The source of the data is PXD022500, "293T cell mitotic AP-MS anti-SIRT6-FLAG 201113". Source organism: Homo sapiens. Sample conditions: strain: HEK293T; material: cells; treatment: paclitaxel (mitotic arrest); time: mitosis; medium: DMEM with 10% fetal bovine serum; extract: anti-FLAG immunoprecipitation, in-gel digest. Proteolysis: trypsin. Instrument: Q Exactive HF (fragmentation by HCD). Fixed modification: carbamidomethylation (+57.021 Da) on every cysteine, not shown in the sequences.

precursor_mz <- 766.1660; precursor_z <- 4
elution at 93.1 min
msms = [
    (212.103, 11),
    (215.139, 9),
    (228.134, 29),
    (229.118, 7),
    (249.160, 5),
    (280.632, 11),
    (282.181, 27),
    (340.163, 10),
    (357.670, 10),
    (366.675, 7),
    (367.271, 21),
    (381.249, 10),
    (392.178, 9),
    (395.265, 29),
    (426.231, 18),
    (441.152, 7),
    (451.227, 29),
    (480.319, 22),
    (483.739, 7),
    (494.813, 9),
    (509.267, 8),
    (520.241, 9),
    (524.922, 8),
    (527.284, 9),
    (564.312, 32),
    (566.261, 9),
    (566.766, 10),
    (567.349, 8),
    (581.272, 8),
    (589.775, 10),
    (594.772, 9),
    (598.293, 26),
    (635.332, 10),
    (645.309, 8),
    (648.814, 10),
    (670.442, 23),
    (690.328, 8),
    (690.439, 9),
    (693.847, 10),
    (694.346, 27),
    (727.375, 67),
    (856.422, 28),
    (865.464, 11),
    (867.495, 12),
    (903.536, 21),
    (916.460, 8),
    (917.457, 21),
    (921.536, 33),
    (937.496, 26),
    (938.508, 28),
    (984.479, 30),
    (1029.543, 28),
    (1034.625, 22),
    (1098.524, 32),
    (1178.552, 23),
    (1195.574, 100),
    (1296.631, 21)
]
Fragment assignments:
451.227 y3
564.312 y4
727.375 y5
856.422 y6
984.479 y7
1098.524 y8
1195.574 y9
598.293 y9^2
1296.631 y10
648.814 y10^2
282.181 b3
395.265 b4
921.536 b9
1034.625 b10
483.739 y7-H2O^2
1178.552 y9-NH3
589.775 y9-NH3^2
903.536 b9-H2O
367.271 a4
212.103 internal-PN
215.139 internal-TL
228.134 internal-LN
229.118 internal-LD
340.163 internal-PNQ
426.231 internal-PTLN
520.241 internal-QYLD
527.284 internal-PTLNT
Ranking: {"APLIPTLNTIVQYLDLTPNQEYLFER": "90%"}
Mods: none
Intensity explained: 64%
Backbone bonds with an ion: 12 of 25
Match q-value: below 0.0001
Organism: Homo sapiens
Precursor neutral mass: 3060.635 Da
Residues whose order the peaks leave open: A1-L3, P5-T9, V11-L16, F24-R26